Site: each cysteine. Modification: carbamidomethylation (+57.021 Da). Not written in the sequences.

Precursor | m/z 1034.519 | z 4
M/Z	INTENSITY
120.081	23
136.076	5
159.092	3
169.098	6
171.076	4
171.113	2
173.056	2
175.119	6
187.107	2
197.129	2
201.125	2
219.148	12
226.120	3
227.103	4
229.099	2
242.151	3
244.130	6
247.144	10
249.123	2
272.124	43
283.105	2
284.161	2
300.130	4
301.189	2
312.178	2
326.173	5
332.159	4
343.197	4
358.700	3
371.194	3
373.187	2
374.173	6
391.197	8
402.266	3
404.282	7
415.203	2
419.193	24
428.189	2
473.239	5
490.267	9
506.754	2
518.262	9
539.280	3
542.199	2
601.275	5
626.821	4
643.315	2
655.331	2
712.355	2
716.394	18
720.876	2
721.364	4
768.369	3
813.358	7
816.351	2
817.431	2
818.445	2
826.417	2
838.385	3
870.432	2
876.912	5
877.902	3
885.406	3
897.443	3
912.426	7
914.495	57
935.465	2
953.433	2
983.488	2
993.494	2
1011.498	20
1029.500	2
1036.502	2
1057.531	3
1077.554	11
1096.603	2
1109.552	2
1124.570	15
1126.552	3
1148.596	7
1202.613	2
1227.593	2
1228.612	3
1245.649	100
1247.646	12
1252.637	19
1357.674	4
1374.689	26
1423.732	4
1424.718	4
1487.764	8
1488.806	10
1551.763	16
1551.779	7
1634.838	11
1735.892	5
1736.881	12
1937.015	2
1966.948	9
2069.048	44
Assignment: no peptide assigned
Observed mass: 4134.047 Da

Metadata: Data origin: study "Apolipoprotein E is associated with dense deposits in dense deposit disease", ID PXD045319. Organism(s): Homo sapiens. Conditions of this sample: material: laser-microdissected glomeruli (FFPE kidney biopsy). The digestion used trypsin.